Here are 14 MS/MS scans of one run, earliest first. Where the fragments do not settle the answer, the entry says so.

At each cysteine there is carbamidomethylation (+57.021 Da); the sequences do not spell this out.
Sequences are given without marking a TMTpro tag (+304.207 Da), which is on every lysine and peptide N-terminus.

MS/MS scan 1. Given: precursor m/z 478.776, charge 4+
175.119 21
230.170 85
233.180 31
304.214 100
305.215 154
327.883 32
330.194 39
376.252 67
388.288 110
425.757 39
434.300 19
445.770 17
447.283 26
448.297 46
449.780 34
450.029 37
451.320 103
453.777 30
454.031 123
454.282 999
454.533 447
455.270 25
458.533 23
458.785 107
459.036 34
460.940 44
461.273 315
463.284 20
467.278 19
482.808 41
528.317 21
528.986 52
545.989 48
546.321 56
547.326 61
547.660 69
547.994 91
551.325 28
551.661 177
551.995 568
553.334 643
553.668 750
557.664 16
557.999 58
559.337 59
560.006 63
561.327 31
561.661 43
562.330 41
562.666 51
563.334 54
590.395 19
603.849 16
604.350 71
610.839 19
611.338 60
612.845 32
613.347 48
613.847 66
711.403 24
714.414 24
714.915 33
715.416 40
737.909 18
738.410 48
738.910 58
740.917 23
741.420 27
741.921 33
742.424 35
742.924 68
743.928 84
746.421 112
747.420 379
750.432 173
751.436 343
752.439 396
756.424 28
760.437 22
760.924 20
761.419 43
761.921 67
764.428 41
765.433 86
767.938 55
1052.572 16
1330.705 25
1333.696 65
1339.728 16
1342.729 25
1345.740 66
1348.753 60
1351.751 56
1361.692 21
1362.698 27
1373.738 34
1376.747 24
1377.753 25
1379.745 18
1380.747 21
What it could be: {"ASKS(+79.97)QDRK": "98%"}
What each peak is:
454.282	prec-98^4
454.533	prec-98^4 13C
305.215	cleaved tag
451.320	y1
304.214	y2^2
604.350	b6-98^2
376.252	b1
448.297	b3^2
482.808	b4-98^2
425.757	y4^2
463.284	b2
590.395	y2-17

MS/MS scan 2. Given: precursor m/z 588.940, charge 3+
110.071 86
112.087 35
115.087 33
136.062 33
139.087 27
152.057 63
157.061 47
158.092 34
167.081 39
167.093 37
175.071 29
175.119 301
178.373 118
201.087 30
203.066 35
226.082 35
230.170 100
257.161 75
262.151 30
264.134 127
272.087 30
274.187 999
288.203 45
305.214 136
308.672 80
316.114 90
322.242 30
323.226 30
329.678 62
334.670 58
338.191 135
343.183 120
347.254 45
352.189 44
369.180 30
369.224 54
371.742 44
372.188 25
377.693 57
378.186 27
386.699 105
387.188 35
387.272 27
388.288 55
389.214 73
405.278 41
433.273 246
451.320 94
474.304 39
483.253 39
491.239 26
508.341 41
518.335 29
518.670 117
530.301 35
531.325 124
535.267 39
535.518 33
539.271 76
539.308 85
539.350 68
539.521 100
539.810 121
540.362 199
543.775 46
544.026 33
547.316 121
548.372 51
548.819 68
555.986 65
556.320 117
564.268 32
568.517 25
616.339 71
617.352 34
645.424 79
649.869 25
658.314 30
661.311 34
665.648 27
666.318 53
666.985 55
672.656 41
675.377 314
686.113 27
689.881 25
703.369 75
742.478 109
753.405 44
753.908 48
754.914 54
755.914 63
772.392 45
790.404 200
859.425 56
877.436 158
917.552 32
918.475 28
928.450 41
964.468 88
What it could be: {"QNS(+79.97)SSSDSGGSIVR": "90%", "QNSS(+79.97)SSDSGGSIVR": "5%"}
Too few site-determining ions to place the modification firmly.
What each peak is (first sequence):
274.187	y2
675.377	y7
175.119	y1
433.273	b1
790.404	y8
877.436	y9
305.214	cleaved tag
338.191	y7^2
531.325	y5
547.316	b2
386.699	y8-18^2
964.468	y10
257.161	y2-17
703.369	b4-98
616.339	b3-98
329.678	y7-17^2
859.425	y9-18
157.061	SS-18 internal
772.392	y8-18
405.278	a1
474.304	y4
112.087	imm R-17
203.066	SD internal
158.092	y1-17
175.071	SS internal
387.272	y3

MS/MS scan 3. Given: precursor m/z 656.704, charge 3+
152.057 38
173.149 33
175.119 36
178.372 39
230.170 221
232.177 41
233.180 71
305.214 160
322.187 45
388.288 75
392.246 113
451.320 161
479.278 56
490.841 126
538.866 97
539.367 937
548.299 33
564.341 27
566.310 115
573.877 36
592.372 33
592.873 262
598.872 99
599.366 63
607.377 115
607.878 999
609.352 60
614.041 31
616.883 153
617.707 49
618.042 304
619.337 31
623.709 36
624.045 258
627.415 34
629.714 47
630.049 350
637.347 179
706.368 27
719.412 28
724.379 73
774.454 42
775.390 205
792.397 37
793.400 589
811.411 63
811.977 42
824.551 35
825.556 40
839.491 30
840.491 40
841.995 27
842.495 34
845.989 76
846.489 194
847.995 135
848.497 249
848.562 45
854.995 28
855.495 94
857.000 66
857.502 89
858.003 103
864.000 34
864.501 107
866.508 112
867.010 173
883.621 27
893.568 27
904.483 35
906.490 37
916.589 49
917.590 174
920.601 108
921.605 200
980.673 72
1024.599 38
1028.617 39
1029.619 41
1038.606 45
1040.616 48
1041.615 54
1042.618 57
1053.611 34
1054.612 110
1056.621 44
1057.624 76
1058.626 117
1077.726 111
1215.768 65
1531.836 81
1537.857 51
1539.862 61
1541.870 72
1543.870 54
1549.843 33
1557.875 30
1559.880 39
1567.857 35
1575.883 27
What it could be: {"SSSASS(+79.97)PPKK": "99%"}
What each peak is:
539.367	y4^2
793.400	b6-98
624.045	prec-98^3
637.347	b4
451.320	y1
305.214	cleaved tag
490.841	y3^2
566.310	b3
392.246	b1
1077.726	y4
724.379	b5
980.673	y3
609.352	a4
479.278	b2
573.877	y5-98^2
627.415	PPK internal
548.299	b3-18
619.337	b4-18
706.368	b5-18
883.621	y2

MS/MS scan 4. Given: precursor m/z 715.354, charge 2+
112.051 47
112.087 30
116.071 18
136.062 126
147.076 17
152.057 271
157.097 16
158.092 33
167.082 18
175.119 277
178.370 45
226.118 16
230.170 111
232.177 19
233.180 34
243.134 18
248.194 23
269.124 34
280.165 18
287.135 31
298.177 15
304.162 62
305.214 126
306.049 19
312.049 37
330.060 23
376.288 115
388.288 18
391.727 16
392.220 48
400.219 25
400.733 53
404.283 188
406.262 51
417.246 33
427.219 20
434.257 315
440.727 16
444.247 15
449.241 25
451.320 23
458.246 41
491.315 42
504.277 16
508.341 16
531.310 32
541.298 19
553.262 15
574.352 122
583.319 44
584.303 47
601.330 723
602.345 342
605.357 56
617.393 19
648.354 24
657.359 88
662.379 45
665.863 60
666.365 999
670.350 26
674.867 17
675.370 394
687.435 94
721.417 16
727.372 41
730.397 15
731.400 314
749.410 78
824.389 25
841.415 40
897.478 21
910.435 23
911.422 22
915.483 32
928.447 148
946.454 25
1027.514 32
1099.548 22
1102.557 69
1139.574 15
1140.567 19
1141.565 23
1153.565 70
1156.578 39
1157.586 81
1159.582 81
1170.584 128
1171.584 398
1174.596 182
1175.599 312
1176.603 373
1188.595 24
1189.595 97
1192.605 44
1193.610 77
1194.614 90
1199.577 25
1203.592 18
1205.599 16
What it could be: {"VSNGS(+79.97)PSLER": "99%"}
What each peak is:
666.365	prec-98^2
601.330	y5
731.400	b5-98
175.119	y1
404.283	b1
928.447	y9-98
305.214	cleaved tag
376.288	a1
304.162	y2
605.357	b3
584.303	y5-17
662.379	b4
583.319	y5-18
491.315	b2
727.372	y7-98
841.415	y8-98
417.246	y3
158.092	y1-17
915.483	b7-98
287.135	y2-17
112.087	imm R-17
670.350	y6-98
400.219	y3-17
427.219	PSLE internal
280.165	PSL-18 internal
504.277	y4
298.177	PSL internal

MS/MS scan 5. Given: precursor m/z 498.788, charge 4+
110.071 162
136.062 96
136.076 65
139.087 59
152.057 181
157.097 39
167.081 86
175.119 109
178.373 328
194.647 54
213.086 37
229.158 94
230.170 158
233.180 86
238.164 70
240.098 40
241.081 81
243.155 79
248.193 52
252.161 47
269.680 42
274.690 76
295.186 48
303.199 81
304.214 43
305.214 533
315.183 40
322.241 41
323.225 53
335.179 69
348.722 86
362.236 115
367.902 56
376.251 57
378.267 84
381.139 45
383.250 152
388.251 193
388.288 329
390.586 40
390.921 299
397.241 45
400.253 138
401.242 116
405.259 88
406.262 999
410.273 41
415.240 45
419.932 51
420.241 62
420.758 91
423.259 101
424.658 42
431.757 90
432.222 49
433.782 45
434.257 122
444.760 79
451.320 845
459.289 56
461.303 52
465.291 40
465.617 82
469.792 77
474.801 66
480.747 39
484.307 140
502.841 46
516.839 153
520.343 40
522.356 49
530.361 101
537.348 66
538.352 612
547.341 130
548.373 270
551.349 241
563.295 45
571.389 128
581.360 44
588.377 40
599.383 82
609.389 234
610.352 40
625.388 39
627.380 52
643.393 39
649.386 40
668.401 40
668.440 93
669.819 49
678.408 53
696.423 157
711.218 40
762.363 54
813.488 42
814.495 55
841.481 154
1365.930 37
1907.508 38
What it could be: {"TPPKS(+79.97)PSASK": "99%"}
What each peak is:
406.262	b1
451.320	y1
538.352	y2
305.214	cleaved tag
551.349	b5-98^2
609.389	y3
696.423	y4
516.839	b4^2
378.267	a1
678.408	y4-18
397.241	y5^2
269.680	y2^2
520.343	y2-18
643.393	b7-98^2

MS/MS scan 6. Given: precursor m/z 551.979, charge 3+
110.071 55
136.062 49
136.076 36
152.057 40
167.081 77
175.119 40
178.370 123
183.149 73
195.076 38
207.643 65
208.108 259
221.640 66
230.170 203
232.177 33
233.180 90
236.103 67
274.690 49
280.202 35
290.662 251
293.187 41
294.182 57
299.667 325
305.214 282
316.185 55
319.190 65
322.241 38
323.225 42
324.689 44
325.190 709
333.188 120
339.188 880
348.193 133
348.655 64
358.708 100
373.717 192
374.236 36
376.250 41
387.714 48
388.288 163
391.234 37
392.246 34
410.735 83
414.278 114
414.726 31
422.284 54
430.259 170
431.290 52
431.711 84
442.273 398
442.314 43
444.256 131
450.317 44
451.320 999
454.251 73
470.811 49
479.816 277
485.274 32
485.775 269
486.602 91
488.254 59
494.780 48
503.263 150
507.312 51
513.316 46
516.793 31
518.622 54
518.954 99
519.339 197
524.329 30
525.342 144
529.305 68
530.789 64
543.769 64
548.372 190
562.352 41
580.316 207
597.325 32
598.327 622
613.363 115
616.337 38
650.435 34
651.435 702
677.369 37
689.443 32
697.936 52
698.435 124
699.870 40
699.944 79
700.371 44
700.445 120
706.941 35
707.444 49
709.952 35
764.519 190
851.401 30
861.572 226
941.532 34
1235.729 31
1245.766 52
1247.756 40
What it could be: {"HSS(+79.97)PPLTVK": "99%"}
What each peak is:
451.320	y1
651.435	y3
598.327	b3-98
442.273	b1
299.667	b3-98^2
305.214	cleaved tag
479.816	y6^2
861.572	y5
764.519	y4
348.193	b4-98^2
414.278	a1
529.305	b2
221.640	b1^2
543.769	b7-18^2
348.655	b3^2
110.071	imm H
422.284	y5-18^2
431.290	y5^2
470.811	y6-18^2

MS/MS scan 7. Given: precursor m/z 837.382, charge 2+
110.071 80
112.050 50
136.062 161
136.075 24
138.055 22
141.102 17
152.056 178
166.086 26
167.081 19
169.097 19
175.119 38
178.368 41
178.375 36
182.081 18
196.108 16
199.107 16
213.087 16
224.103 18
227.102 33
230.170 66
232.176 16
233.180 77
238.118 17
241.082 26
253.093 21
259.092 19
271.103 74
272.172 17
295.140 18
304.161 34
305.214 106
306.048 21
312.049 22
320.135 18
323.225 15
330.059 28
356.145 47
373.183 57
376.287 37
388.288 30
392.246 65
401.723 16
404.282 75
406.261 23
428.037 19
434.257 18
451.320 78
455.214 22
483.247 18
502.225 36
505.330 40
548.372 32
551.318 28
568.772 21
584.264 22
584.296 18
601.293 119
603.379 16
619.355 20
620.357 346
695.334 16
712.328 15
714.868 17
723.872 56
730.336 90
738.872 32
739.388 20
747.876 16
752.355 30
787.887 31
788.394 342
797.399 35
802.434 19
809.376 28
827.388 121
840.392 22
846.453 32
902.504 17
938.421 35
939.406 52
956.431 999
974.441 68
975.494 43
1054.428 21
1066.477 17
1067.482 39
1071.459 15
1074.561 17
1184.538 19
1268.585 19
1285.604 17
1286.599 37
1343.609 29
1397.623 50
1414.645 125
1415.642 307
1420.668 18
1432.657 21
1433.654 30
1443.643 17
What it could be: {"SIDPEEVES(+79.97)RE": "99%"}
What each peak is:
956.431	y8-98
620.357	b3
788.394	prec-98^2
601.293	y5-98
305.214	cleaved tag
730.336	y6-98
392.246	b1
373.183	y3-98
356.145	PEE internal
975.494	b6
505.330	b2
502.225	y4-98
304.161	y2
227.102	PE internal
846.453	b5
241.082	EE-18 internal
455.214	IDPE internal
1184.538	y10-98
259.092	EE internal
1074.561	b7
714.868	b10-98^2
199.107	PE-28 internal
213.087	DP internal
1071.459	y9-98

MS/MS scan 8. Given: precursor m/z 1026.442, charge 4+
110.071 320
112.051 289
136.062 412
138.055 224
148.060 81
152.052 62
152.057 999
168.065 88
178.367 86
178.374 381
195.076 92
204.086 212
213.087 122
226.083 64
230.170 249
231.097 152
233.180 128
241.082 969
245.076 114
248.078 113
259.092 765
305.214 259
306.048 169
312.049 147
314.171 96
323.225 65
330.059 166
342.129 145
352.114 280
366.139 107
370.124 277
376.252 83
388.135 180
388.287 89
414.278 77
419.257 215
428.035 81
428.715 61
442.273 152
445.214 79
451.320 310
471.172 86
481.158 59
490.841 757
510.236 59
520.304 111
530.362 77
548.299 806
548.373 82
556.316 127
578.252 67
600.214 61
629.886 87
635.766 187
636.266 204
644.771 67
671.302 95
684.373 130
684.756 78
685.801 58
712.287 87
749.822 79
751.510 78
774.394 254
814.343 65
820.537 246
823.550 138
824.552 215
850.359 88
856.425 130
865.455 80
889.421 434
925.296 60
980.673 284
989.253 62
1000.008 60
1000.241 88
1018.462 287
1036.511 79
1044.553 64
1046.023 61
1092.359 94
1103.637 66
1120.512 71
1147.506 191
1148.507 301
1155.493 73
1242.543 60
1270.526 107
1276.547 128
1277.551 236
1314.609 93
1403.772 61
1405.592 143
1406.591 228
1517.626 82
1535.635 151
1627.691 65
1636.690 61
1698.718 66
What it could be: {"HNQGDS(+79.97)DDDVEEAHPMDGNDS(+79.97)DYDPKK": "95%"}
What each peak is:
490.841	y3^2
110.071	imm H
451.320	y1
980.673	y3
305.214	cleaved tag
636.266	b9-98^2 13C
635.766	b9-98^2
442.273	b1
684.373	b3
856.425	b5
556.316	b2
1270.526	b9-98
629.886	y5^2
1036.511	y13-98^2
749.822	b11-98^2
684.756	b9^2
414.278	a1
1155.493	b8-98
578.252	b8-98^2
1698.718	b13-98
814.343	b12-98^2
1627.691	b12-98
428.715	b5^2

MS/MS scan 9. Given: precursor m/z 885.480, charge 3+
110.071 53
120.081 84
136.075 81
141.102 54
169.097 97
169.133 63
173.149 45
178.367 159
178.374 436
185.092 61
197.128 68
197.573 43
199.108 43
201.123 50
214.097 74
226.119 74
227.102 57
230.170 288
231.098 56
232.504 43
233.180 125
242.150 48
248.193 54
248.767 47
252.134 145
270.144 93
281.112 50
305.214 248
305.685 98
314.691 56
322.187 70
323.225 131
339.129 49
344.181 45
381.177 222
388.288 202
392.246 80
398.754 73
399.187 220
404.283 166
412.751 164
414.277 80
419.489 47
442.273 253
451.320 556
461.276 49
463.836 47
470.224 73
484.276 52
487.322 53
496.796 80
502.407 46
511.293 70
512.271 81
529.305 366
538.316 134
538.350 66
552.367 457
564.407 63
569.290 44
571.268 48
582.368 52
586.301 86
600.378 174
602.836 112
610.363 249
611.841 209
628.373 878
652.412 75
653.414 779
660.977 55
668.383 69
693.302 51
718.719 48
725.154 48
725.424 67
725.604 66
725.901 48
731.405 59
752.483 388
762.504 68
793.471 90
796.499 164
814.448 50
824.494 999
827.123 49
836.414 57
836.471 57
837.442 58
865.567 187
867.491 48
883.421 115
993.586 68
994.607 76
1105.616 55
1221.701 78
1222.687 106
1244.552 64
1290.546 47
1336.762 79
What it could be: {"HSVPVPATELGS(+79.97)TELVTTK": "75%", "HSVPVPAT(+79.97)ELGSTELVTTK": "15%", "HSVPVPATELGST(+79.97)ELVTTK": "5%"}
Too few site-determining ions to place the modification firmly.
What each peak is (first sequence):
824.494	b5
628.373	b3
653.414	y3
451.320	y1
552.367	y2
752.483	y4
529.305	b2
442.273	b1
610.363	b3-18
305.214	cleaved tag
399.187	PATE internal
611.841	b9^2
865.567	y5
600.378	a3
796.499	a5
412.751	b5^2
252.134	PAT-18 internal
538.316	b8-18^2
602.836	b9-18^2
305.685	b3-18^2
169.097	PA internal
270.144	PAT internal
512.271	PATEL internal
496.796	b7^2
414.277	a1
1221.701	y9-98
994.607	y6
511.293	b2-18
668.383	b10^2
197.128	VP internal
725.424	b4
169.133	VP-28 internal
731.405	b12-98^2
314.691	b3^2
231.098	TE internal
141.102	PA-28 internal
110.071	imm H
201.123	VT internal
461.276	b6^2
344.181	TEL internal
569.290	PATELG internal

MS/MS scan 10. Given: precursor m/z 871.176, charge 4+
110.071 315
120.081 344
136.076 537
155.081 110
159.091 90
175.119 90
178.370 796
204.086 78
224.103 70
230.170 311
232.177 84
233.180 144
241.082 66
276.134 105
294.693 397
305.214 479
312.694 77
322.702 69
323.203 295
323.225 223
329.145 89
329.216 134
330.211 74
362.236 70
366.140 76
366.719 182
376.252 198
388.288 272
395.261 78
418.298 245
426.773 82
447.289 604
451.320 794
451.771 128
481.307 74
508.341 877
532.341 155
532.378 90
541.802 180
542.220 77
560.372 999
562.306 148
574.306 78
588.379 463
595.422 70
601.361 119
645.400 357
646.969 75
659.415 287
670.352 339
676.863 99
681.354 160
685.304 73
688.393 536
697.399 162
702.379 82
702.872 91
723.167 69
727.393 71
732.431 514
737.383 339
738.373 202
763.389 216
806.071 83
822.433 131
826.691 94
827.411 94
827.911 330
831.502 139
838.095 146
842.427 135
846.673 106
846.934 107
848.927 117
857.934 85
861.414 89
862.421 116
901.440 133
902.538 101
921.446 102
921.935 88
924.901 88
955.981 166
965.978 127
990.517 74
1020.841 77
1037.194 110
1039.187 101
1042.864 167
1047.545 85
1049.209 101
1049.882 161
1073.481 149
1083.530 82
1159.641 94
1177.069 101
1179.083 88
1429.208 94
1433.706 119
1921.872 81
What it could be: {"INS(+79.97)SGKES(+79.97)PGSSEFFQEAVSHGK": "70%", "INSS(+79.97)GKES(+79.97)PGSSEFFQEAVSHGK": "25%"}
Too few site-determining ions to place the modification firmly.
What each peak is (first sequence):
508.341	y2
451.320	y1
688.393	b4-98
732.431	y4
305.214	cleaved tag
645.400	y3
120.081	imm F
737.383	b8-98^2
110.071	imm H
323.203	y3^2
418.298	b1
366.719	y4^2
955.981	y15^2
532.341	b2
831.502	y5
451.771	y6^2
965.978	b13-98^2
601.361	b3-98
902.538	y6
1177.069	b16-98^2
1159.641	y8
702.872	b7^2
329.145	QEA internal
857.934	b11-98^2
727.393	y10^2

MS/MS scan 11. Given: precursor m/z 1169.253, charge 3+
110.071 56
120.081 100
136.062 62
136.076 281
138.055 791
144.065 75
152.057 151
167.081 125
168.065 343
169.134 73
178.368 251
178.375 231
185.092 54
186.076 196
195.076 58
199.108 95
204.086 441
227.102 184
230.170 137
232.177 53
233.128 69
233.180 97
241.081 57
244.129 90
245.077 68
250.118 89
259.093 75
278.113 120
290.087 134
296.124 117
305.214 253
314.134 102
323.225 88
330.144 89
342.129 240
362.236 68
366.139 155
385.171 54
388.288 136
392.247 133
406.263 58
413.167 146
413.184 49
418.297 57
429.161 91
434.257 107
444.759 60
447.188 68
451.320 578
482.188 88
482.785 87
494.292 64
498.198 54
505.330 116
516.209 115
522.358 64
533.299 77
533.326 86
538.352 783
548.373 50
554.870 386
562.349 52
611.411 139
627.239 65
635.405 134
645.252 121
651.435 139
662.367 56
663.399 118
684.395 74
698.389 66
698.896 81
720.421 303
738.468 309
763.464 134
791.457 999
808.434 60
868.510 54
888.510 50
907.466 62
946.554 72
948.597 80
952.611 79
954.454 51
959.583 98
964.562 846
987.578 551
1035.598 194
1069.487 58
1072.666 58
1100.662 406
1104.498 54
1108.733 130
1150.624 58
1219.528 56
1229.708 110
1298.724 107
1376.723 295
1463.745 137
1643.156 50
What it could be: {"SLGTGAPVIES(+79.97)PYGESISPEDAPESISK": "98%"}
What each peak is:
791.457	b6
964.562	y6
538.352	y2
451.320	y1
987.578	b8
1100.662	b9
738.468	y4
720.421	b5
1376.723	y10
136.076	imm Y
305.214	cleaved tag
342.129	PED internal
1035.598	y7
227.102	PE internal
413.167	PEDA internal
651.435	y3
1463.745	y11
635.405	a4
763.464	a6
392.247	b1
167.081	SP-18 internal
663.399	b4
296.124	SPE-18 internal
505.330	b2
1229.708	b10
434.257	y5^2
1298.724	b11-98
314.134	SPE internal
959.583	a8
199.108	PE-28 internal
429.161	SPED internal
482.785	y6^2
946.554	y6-18
245.077	ED internal
447.188	PYGE internal
1150.624	y8
1072.666	a9
185.092	SP internal
385.171	APES internal
562.349	b3
888.510	b7

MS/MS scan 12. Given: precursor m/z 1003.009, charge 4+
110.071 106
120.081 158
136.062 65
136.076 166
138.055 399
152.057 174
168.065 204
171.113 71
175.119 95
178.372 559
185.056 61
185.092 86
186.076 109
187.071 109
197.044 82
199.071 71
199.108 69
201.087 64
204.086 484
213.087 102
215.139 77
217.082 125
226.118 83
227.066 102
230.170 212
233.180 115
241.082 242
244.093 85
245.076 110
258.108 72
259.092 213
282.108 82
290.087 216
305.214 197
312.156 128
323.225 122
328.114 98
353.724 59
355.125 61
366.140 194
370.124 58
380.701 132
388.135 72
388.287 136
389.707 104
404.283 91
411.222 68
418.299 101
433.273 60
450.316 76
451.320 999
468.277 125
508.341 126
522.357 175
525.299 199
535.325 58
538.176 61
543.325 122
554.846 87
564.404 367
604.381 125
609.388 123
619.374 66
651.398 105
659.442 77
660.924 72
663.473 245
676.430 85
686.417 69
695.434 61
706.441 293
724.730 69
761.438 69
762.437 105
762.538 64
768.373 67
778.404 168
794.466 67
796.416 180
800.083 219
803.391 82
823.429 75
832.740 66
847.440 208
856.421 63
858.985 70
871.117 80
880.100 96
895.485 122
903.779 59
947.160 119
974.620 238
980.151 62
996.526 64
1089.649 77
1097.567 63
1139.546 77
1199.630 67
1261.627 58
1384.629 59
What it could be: {"IKEEVLS(+79.97)ES(+79.97)ETEAHQDAAALDPDVVIK": "55%", "IKEEVLS(+79.97)ESET(+79.97)EAHQDAAALDPDVVIK": "30%"}
Too few site-determining ions to place the modification firmly.
What each peak is (first sequence):
451.320	y1
564.404	y2
663.473	y3
974.620	y6
305.214	cleaved tag
604.381	b5^2
110.071	imm H
418.299	b1
554.846	b4^2
1089.649	y7
660.924	b6^2
762.538	y4
695.434	b7-98^2

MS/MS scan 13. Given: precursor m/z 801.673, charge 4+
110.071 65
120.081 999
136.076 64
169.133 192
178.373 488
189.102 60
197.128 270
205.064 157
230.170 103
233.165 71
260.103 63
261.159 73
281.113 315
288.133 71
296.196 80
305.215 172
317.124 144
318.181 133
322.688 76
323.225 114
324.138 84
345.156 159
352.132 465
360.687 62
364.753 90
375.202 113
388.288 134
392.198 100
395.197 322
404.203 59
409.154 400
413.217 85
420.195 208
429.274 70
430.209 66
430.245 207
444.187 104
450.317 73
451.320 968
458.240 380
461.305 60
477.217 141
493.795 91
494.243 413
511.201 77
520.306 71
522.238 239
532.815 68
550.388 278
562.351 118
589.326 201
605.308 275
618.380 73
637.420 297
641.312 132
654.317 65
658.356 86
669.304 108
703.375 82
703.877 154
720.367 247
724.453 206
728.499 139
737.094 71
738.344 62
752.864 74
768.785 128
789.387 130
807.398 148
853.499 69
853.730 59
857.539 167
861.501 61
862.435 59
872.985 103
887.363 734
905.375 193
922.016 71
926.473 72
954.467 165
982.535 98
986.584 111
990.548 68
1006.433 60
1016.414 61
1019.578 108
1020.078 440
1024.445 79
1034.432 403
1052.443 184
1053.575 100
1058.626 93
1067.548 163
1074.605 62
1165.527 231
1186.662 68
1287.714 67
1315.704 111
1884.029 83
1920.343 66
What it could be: {"TNS(+79.97)MSFLPVVKEEAEESSVK": "95%"}
What each peak is:
120.081	imm F
451.320	y1
887.363	b5-18
1020.078	y13^2
1034.432	b6-18
637.420	y3
550.388	y2
720.367	b4-98
1165.527	b7
724.453	y4
589.326	b3-98
905.375	b5
1052.443	b6
305.215	cleaved tag
857.539	PVVKE internal
954.467	b6-98
1067.548	b7-98
807.398	b5-98
728.499	PVVK internal
986.584	PVVKEE internal
1053.575	y7
982.535	y6
296.196	PVV internal
1024.445	a6
520.306	b2
922.016	y11^2
853.499	y5

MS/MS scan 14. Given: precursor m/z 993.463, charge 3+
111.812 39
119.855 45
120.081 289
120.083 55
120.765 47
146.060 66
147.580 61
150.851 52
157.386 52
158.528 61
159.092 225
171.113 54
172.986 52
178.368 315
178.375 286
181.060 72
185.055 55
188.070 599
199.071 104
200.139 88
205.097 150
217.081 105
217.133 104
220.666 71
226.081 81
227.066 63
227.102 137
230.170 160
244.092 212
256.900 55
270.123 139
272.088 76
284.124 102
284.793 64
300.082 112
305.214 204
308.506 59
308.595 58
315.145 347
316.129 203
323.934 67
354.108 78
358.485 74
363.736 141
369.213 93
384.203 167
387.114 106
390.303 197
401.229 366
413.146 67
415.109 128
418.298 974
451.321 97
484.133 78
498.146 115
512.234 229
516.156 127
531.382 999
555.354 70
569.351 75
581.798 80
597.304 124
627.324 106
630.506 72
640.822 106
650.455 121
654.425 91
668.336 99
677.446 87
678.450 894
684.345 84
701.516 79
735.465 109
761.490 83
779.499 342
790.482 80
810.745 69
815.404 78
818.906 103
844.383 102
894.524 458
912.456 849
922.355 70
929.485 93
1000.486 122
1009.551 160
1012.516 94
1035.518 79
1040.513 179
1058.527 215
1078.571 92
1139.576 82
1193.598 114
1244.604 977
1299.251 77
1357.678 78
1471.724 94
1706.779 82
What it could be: {"LLFTDDS(+79.97)DSENLPFRPEGLDQW": "95%"}
What each peak is:
531.382	b2
1244.604	y10
418.298	b1
678.450	b3
894.524	b5
401.229	PFR internal
315.145	y2-18
779.499	b4
120.081	imm F
512.234	PEGLD internal
159.092	imm W
244.092	EN internal
305.214	cleaved tag
316.129	y2-17
390.303	a1
1009.551	b6
205.097	y1
227.102	PE internal
1000.486	y8
650.455	a3
1193.598	b8-98
627.324	PFRPE internal
217.081	TD internal
199.071	TD-18 internal
284.124	PEG internal
844.383	y7
1471.724	y12
1078.571	b7-98
684.345	PFRPEG internal
761.490	b4-18
226.081	EN-18 internal
1357.678	y11
171.113	GL internal

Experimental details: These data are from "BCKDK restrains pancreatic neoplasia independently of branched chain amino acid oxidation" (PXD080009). Sample from Mus musculus. Pancreas ground under liquid nitrogen, lysed with SDC, S-trap tryptic digestion, TMTpro 16-plex labelling, Fe-NTA phosphopeptide enrichment, nanoLC Orbitrap Fusion Lumos with FAIMS, DDA hrMS2. Sample conditions: material: pancreas tissue; extract: phosphopeptide enrichment (Fe-NTA). The digesting enzyme was trypsin. MS instrument: Orbitrap Fusion Lumos | fragmentation: HCD.